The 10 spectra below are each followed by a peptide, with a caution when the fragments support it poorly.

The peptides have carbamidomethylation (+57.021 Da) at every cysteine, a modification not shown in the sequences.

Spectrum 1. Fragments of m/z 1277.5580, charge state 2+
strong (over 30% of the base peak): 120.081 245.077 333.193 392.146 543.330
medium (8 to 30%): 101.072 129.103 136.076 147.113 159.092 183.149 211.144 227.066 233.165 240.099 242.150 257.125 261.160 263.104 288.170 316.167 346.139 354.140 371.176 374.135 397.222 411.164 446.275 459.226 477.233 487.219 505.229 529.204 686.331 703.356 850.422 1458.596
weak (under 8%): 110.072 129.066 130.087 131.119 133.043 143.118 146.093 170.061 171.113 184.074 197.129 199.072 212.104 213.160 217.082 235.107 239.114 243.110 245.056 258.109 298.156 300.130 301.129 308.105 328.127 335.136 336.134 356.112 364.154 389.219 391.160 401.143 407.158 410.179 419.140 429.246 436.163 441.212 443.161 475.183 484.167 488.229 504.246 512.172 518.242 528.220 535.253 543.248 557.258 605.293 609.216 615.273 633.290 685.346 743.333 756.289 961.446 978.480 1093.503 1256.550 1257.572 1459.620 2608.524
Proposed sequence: EDFLQQNGYSDYDQFCPIWK as its M+1 isotope
Confidence: 75%
Alternative assignments: EDFLQQN[+0.9840]GYSDYDQFCPIWK (25%)
The 1 Da shift has two readings: isotope or deamidation.
Protein match: V-type proton ATPase catalytic subunit A (vma-1, P11592)
Protein positions: 513-532
Protein's organism: Neurospora crassa
Precursor neutral mass: 2553.101 Da (M+1 peak)
Annotated peaks (first sequence):
  120.081 imm. F
  543.330 y4
  245.077 b2
  333.193 y2
  392.146 b3
  703.356 y5
  159.092 imm. W
  374.135 b3-H2O
  242.150 internal LQ
  371.176 internal CPI
  183.149 internal PI-CO
  233.165 internal FL-CO
  136.076 imm. Y
  101.072 imm. Q
  487.219 b4-H2O
  257.125 internal QQ
  211.144 internal PI
  147.113 y1
  227.066 b2-H2O
  316.167 y2-NH3
  261.160 internal FL
  505.229 b4
  397.222 internal PIW
  686.331 y5-NH3
  850.422 y6
  129.103 y1-H2O
  263.104 internal DF
  477.233 a4
  446.275 y3
  389.219 internal FLQ
  978.480 y7
  130.087 y1-NH3
  1093.503 y8
  308.105 internal FC
  743.333 b6-H2O
  633.290 b5
  504.246 internal DFLQ
  961.446 y7-NH3
  518.242 internal FCPI
  391.160 internal DQF
  436.163 internal QFC
  235.107 internal DF-CO
  557.258 internal CPIW
  364.154 a3
  615.273 b5-H2O
  300.130 internal QNG
  429.246 y3-NH3
  133.043 imm. C(cam)
  335.136 internal NGY
  217.082 a2
  243.110 internal QN
  407.158 internal YDQ
  605.293 a5

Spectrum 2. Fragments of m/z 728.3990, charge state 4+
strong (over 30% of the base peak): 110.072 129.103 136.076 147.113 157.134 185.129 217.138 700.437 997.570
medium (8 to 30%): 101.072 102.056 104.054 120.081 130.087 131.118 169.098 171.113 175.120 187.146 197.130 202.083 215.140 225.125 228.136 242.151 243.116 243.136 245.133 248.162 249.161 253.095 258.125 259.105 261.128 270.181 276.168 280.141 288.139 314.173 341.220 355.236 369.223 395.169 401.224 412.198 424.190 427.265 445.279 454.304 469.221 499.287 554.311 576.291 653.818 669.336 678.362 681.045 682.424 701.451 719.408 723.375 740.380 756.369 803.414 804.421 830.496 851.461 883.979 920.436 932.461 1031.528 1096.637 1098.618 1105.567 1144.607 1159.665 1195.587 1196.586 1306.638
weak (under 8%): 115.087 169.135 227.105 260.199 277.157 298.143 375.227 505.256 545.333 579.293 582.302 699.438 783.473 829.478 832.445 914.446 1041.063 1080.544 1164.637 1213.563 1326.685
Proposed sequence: AIIGVMIESNINEGNQKVPAEGPSALKK as its M+3 isotope
Confidence: 90%
Alternative assignments: none
Protein match: Phospho-2-dehydro-3-deoxyheptonate aldolase (aro-6, Q7S715)
Protein positions: 302-329
Protein's organism: Neurospora crassa
Precursor neutral mass: 2909.567 Da (M+3 peak)
Annotated peaks:
  157.134 a2
  129.103 y1-H2O
  997.570 y10
  185.129 b2
  147.113 y1
  700.437 y7
  1031.528 b20-NH3++
  104.054 imm. M
  270.181 internal IGV
  215.140 y6+++
  499.287 y10++
  130.087 y1-NH3
  355.236 b4
  288.139 internal GVM
  1096.637 y11
  883.979 y17++
  454.304 b5
  102.056 imm. E
  1105.567 y21++
  101.072 imm. Q
  401.224 internal IGVM
  682.424 y7-H2O
  1041.063 y20++
  829.478 y8
  298.143 internal PAE

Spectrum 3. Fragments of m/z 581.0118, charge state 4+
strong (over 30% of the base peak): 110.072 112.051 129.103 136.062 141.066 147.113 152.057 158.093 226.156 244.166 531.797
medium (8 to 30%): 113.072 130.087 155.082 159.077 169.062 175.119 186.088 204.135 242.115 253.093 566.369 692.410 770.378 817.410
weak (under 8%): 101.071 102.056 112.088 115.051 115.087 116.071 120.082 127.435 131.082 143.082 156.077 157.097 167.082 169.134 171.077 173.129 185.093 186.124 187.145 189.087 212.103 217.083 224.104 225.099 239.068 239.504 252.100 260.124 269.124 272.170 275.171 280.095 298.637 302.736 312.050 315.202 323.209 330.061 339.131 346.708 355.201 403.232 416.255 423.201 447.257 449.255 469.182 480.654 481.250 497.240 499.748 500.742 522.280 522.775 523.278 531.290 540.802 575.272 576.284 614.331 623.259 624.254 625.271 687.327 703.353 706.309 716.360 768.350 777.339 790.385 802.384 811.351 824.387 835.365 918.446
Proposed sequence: NASTDALRGS[+79.9663]PDHTTNGETAPK as its M+1 isotope
Confidence: 50%
Alternative assignments: NAS[+79.9663]TDALRGSPDHTTNGETAPK as its M+1 isotope (25%); NAST[+79.9663]DALRGSPDHTTNGETAPK as its M+1 isotope (10%)
The fragments leave the site open.
Protein match: Bud site selection protein 7 (NCU04511, Q7RY52)
Protein positions: 448-469
Protein's organism: Neurospora crassa
Precursor neutral mass: 2320.018 Da (M+1 peak)
Annotated peaks (first sequence):
  244.166 y2
  158.093 a2
  110.072 imm. H
  129.103 y1-H2O
  147.113 y1
  226.156 y2-H2O
  186.088 b2
  130.087 y1-NH3
  242.115 internal AST-H2O
  169.062 b2-NH3
  817.410 y8
  918.446 y9
  624.254 b12-H2O++
  102.056 imm. E
  260.124 internal AST
  315.202 y3
  716.360 y7
  416.255 y4
  112.088 imm. R-NH3
  423.201 y12+++

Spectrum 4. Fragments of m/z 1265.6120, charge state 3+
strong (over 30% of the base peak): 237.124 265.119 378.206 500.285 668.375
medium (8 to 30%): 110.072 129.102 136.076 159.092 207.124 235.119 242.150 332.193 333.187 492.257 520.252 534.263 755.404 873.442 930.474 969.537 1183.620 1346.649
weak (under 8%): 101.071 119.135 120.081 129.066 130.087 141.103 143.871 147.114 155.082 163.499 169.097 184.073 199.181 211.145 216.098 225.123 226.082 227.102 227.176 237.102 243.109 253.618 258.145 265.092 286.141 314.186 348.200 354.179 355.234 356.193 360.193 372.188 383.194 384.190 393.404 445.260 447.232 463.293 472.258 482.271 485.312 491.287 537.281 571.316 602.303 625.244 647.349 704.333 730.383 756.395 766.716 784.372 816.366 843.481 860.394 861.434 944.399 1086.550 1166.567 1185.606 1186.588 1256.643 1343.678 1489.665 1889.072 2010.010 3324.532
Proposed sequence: TYILQNQYGQIEDTHSISAGLDYPGVGPELSNWK as its M+1 isotope
Confidence: 65%
Alternative assignments: TYILQNQYGQ[+0.9840]IEDTHSISAGLDYPGVGPELSNWK (10%); TYILQN[+0.9840]QYGQIEDTHSISAGLDYPGVGPELSNWK (5%)
The 1 Da shift has two readings: isotope or deamidation.
Protein match: Tryptophan synthase (trp-3, P13228)
Protein positions: 589-622
Protein's organism: Neurospora crassa
Precursor neutral mass: 3793.814 Da (M+1 peak)
Annotated peaks (first sequence):
  265.119 b2
  237.124 a2
  378.206 b3
  930.474 y8
  1183.620 y11
  136.076 imm. Y
  110.072 imm. H
  129.102 y1-H2O
  534.263 y4
  873.442 y7
  159.092 imm. W
  1346.649 y12
  333.187 y2
  242.150 internal LQ
  243.109 internal QN
  1086.550 y10
  647.349 y5
  147.114 y1
  447.232 y3
  227.176 internal IL
  101.071 imm. Q
  286.141 internal GLD
  383.194 internal VGPE
  155.082 internal PG
  227.102 internal PE
  1166.567 y11-NH3
  491.287 b4
  199.181 internal IL-CO
  356.193 internal LQN
  216.098 internal SAG
  861.434 b7
  355.234 internal ILQ
  463.293 a4
  360.193 b3-H2O
  130.087 y1-NH3
  129.066 internal AG

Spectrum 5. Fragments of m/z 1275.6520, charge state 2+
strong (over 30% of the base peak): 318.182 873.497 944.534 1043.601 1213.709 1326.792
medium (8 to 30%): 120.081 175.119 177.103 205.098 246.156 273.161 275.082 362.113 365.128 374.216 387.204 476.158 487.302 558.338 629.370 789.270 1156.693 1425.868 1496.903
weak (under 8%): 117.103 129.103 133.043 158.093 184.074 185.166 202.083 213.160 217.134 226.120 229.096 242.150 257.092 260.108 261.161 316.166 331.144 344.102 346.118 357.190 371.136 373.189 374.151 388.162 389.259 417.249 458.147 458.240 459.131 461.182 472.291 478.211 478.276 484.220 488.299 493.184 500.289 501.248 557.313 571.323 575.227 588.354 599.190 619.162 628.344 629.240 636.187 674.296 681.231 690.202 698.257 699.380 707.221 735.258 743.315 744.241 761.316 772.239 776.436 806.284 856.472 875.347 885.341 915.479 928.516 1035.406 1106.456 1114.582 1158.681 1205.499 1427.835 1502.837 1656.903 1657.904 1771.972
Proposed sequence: GFLVCNSN[+0.9840]CAVIGLVAPFAALQAR as its M+1 isotope
Confidence: 55%
Alternative assignments: GFLVCN[+0.9840]SNCAVIGLVAPFAALQAR as its M+1 isotope (30%)
Protein match: Aspartate-semialdehyde dehydrogenase (hom-1, Q7SF95)
Protein positions: 146-169
Protein's organism: Neurospora crassa
Precursor neutral mass: 2549.289 Da (M+1 peak)
Annotated peaks (first sequence):
  873.497 y8
  1213.709 y12
  944.534 y9
  1326.792 y13
  318.182 b3
  1043.601 y10
  205.098 b2
  175.119 y1
  487.302 y4
  374.216 y3
  558.338 y5
  1425.868 y14
  275.082 internal CN
  1156.693 y11
  387.204 internal APFA
  629.370 y6
  120.081 imm. F
  177.103 a2
  1496.903 y15
  362.113 internal CNS
  246.156 y2
  856.472 y8-NH3
  316.166 internal APF
  417.249 b4
  260.108 internal VC
  184.074 internal NS-H2O
  133.043 imm. C(cam)
  331.144 internal CAV
  185.166 internal LV-CO
  776.436 y7
  500.289 internal PFAAL
  373.189 internal LVC
  628.344 internal PFAALQ
  202.083 internal NS
  213.160 internal LV
  344.102 internal CNS-H2O
  242.150 internal LQ
  374.151 internal VCN
  674.296 b6-NH3
  1771.972 y17
  357.190 y3-NH3
  1035.406 b9-H2O
  389.259 a4
  158.093 y1-NH3
  1106.456 b10-H2O
  261.161 internal FL
  461.182 internal VCNS
  1205.499 b11-H2O

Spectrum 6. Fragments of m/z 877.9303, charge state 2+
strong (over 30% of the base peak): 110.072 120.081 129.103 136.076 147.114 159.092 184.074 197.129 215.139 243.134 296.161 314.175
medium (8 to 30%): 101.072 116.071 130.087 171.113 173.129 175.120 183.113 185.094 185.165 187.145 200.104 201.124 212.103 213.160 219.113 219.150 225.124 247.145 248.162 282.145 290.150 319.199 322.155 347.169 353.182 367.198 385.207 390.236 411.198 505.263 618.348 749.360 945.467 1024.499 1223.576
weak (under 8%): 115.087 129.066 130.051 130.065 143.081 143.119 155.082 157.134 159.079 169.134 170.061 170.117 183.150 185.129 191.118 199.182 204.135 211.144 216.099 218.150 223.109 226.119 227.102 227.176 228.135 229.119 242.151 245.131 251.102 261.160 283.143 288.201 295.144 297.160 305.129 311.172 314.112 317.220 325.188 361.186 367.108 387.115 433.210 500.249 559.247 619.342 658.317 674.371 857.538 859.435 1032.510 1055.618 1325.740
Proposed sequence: E[+14.0157]VAAFAQFGSDLDAATK
Confidence: 85%
Alternative assignments: none
Precursor mass error: -3.5 ppm
Protein match: ATP synthase subunit alpha, mitochondrial (atp-1, P37211)
Protein positions: 440-456
Protein's organism: Neurospora crassa
Precursor neutral mass: 1753.846 Da
Annotated peaks:
  120.081 imm. F
  215.139 a2
  129.103 y1-H2O
  296.161 b3-H2O
  243.134 b2
  314.175 b3
  147.114 y1
  101.072 imm. Q
  225.124 b2-H2O
  116.071 a1
  390.236 y4
  290.150 internal AAF
  1024.499 y10
  130.087 y1-NH3
  367.198 b4-H2O
  618.348 y6
  248.162 y2
  385.207 b4
  505.263 y5
  319.199 y3
  1223.576 y12
  242.151 internal VAA
  361.186 internal AAFA

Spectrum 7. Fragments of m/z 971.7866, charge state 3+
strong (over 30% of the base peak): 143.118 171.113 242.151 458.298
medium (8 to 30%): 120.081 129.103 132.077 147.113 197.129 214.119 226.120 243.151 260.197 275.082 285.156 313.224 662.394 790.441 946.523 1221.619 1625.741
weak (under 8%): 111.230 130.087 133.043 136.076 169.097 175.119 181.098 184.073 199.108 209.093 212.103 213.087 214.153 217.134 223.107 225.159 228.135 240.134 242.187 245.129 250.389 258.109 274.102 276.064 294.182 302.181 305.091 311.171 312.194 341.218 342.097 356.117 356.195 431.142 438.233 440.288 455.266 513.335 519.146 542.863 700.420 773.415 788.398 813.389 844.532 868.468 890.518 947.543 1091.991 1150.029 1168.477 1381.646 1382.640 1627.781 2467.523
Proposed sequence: VAAVNCDEDANKPFCGSMGVQGFPTLK as its M+1 isotope
Confidence: 75%
Alternative assignments: VAAVNCDEDAN[+0.9840]KPFCGSMGVQGFPTLK (20%)
The 1 Da shift has two readings: isotope or deamidation.
Protein match: protein disulfide-isomerase (NCU00813, Q7SEC1)
Protein positions: 82-108
Protein's organism: Neurospora crassa
Precursor neutral mass: 2912.338 Da (M+1 peak)
Annotated peaks (first sequence):
  171.113 b2
  242.151 b3
  458.298 y4
  143.118 a2
  129.103 y1-H2O
  662.394 y6
  313.224 a4
  946.523 y9
  214.119 internal VN
  120.081 imm. F
  1221.619 y12
  790.441 y7
  260.197 y2
  275.082 internal NC
  285.156 internal AVN
  147.113 y1
  294.182 y5-H2O++
  440.288 y4-H2O
  773.415 y7-NH3
  1382.640 y13 isotope
  438.233 b5-NH3
  199.108 internal PT
  431.142 internal DEDA
  341.218 b4
  455.266 b5
  133.043 imm. C(cam)
  181.098 internal PT-H2O
  356.195 internal AAVN
  130.087 y1-NH3
  813.389 y15++
  1381.646 y13
  217.134 internal PF-CO
  312.194 internal PTL
  228.135 internal VQ
  242.187 y2-H2O
  245.129 internal PF
  214.153 a3
  305.091 internal CGS
  276.064 internal CD

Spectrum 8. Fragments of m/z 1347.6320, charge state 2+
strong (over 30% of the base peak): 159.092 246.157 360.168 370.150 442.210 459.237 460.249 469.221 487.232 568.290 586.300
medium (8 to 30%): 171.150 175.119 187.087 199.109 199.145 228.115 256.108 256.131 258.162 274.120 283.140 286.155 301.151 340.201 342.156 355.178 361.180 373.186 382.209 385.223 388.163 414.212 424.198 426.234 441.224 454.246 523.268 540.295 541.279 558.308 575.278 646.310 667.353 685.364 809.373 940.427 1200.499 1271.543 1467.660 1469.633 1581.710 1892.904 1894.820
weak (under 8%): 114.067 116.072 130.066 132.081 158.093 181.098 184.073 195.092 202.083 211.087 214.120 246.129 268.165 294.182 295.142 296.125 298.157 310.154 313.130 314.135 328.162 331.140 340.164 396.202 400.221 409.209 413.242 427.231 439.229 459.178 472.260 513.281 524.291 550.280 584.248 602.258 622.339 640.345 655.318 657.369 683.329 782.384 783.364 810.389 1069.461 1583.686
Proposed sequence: GGSWVVVDPTINPVAMEMYADVDAR as its M+2 isotope
Confidence: 99%
Alternative assignments: none
Protein match: Acetyl-CoA carboxylase (NCU08535, Q7SBL5)
Protein positions: 2020-2044
Protein's organism: Neurospora crassa
Precursor neutral mass: 2693.249 Da (M+2 peak)
Annotated peaks:
  246.157 y2
  159.092 imm. W
  487.232 b5
  469.221 b5-H2O
  459.237 a5
  568.290 b6-H2O
  586.300 b6
  370.150 b4-H2O
  360.168 a4
  460.249 y4
  1467.660 y13
  388.163 b4
  286.155 internal WV
  274.120 internal SW
  199.145 internal VV
  1892.904 y17
  175.119 y1
  258.162 internal WV-CO
  940.427 y8
  1581.710 y14
  1271.543 y11
  426.234 internal PTIN
  355.178 internal SWV-H2O
  809.373 y7
  1200.499 y10
  171.150 internal VV-CO
  361.180 y3
  646.310 y6
  382.209 internal NPVA
  667.353 b7-H2O
  256.108 internal SW-H2O
  385.223 internal WVV
  199.109 internal PT
  373.186 internal SWV
  575.278 y5
  685.364 b7
  314.135 internal DPT
  313.130 internal GSW-H2O
  158.093 y1-NH3
  296.125 internal DPT-H2O
  1069.461 y9
  181.098 internal PT-H2O
  268.165 internal PVA
  331.140 internal GSW
  782.384 b8-H2O
  202.083 b3
  657.369 a7
  184.073 b3-H2O
  413.242 internal VVVD

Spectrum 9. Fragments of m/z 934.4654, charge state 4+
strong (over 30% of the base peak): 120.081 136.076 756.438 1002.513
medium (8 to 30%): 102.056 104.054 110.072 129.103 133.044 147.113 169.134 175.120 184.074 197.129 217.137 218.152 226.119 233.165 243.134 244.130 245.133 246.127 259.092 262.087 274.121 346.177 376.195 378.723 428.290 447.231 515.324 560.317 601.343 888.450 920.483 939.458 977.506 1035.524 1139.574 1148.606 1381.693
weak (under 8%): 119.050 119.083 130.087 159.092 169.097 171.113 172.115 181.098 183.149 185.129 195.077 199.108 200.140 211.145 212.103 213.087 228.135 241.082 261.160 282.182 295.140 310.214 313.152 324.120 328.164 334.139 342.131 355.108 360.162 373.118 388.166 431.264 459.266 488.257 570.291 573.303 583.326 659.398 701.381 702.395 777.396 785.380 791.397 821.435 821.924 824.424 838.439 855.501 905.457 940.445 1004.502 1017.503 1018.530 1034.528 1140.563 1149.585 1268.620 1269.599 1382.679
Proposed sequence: MIDKLTGEFIEETCINPTFILEHPQMMSPLAK as its M+1 isotope
Confidence: 95%
Alternative assignments: none
Protein match: lysine--tRNA ligase (NCU04020, Q1K609)
Protein positions: 459-490
Protein's organism: Neurospora crassa
Precursor neutral mass: 3733.832 Da (M+1 peak)
Annotated peaks:
  120.081 imm. F
  1002.513 y9
  920.483 y16++
  428.290 y4
  129.103 y1-H2O
  217.137 a2
  1035.524 b9
  218.152 y2
  133.044 imm. C(cam)
  888.450 b8
  1139.574 y10
  346.177 internal PTF
  110.072 imm. H
  601.343 b5
  147.113 y1
  245.133 b2
  1148.606 b10
  102.056 imm. E
  1381.693 y12
  977.506 y17++
  104.054 imm. M
  515.324 y5
  939.458 b16-NH3++
  702.395 b6
  1268.620 y11
  459.266 internal PTFI
  821.435 y14++
  295.140 internal NPT-H2O
  905.457 y8
  777.396 y7
  313.152 internal NPT
  583.326 b5-H2O
  388.166 internal CIN
  130.087 y1-NH3
  282.182 internal PLA
  1017.503 b9-H2O
  488.257 b4
  200.140 y2-H2O
  334.139 internal GEF
  360.162 b3
  570.291 y10++

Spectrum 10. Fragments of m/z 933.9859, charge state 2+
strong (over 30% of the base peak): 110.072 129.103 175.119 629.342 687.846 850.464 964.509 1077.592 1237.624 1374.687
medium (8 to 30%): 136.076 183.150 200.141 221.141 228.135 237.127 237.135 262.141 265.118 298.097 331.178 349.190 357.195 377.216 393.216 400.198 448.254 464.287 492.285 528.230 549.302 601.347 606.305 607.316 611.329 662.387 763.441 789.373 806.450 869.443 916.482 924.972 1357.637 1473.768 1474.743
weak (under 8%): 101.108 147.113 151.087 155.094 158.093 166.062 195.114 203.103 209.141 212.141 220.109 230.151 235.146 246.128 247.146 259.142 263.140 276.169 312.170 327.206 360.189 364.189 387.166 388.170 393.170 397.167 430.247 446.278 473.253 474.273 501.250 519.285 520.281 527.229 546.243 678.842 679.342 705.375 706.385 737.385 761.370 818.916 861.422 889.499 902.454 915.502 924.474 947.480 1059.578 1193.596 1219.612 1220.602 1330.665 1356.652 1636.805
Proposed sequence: KTYVHCLNSTLTATTR as its M+1 isotope
Confidence: 99%
Alternative assignments: none
Protein match: Serine--tRNA ligase, cytoplasmic (NCU01443, Q7RWF9)
Protein positions: 385-400
Protein's organism: Neurospora crassa
Precursor neutral mass: 1865.957 Da (M+1 peak)
Annotated peaks:
  1237.624 y11
  1374.687 y12
  1077.592 y10
  964.509 y9
  110.072 imm. H
  687.846 y12++
  629.342 b5
  175.119 y1
  850.464 y8
  298.097 internal HC
  601.347 a5
  448.254 y4
  265.118 internal TY
  228.135 internal LN
  464.287 a4
  924.972 prec-NH3++
  549.302 y5
  492.285 b4
  400.198 internal YVH
  377.216 y3
  1473.768 y13
  789.373 b6
  763.441 y7
  136.076 imm. Y
  237.135 internal VH
  200.141 internal LN-CO
  611.329 b5-H2O
  1357.637 y12-NH3
  662.387 y6
  869.443 y15++
  393.216 b3
  924.474 prec-H2O++
  474.273 b4-H2O
  212.141 b2-H2O
  501.250 internal TYVH
  230.151 b2
  388.170 internal CLN
  1636.805 y14
  1220.602 y11-NH3
  818.916 y14++
  259.142 y2-NH3
  947.480 y9-NH3
  902.454 b7
  397.167 internal VHC
  158.093 y1-NH3
  1219.612 y11-H2O
  276.169 y2
  679.342 y12-NH3++
  235.146 internal YV-CO
  678.842 y12-H2O++
  364.189 internal TYV
  101.108 a1
  360.189 y3-NH3
  737.385 y13++
  203.103 internal TT
  1059.578 y10-H2O
  1356.652 y12-H2O
  430.247 y4-H2O
  263.140 internal YV
  209.141 internal VH-CO

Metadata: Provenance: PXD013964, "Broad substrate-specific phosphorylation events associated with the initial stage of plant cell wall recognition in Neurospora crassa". The sample was obtained from Neurospora crassa. Peptides were generated by digestion with trypsin. Instrument used: Q Exactive.